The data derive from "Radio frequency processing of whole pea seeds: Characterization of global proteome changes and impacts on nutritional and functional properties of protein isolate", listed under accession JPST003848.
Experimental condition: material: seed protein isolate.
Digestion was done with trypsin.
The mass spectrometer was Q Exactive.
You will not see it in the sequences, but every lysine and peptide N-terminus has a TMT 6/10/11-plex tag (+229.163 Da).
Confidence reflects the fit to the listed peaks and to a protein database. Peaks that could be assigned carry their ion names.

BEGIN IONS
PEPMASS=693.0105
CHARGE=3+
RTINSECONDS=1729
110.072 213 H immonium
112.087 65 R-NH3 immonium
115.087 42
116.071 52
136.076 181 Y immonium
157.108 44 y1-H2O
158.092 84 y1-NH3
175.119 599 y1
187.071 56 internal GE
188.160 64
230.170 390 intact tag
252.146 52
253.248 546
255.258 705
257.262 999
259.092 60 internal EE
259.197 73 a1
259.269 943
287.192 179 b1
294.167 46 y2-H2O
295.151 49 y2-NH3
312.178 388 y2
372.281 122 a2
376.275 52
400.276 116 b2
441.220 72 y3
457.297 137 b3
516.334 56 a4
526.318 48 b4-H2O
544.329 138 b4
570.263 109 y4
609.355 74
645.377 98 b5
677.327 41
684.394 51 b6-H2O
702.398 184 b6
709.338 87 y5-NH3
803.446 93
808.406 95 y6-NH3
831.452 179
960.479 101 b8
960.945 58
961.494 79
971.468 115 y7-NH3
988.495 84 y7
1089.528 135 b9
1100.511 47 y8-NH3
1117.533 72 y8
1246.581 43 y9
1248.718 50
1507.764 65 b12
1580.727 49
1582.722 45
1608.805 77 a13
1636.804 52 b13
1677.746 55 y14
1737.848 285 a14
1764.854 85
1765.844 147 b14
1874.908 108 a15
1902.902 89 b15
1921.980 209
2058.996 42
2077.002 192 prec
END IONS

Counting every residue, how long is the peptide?
16 amino acid residues.

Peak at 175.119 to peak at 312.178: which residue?
The separation is 137.059, consistent with histidine (H) at residue mass 137.059.

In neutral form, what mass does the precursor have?
It comes to 2076.010 Da, via (m/z − 1.00728) × 3.

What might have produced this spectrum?
GIGSTGEEEYVREEHR 99%

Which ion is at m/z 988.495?
That peak, m/z 988.495, is y7: the last 7 residues (YVREEHR), charge 1+.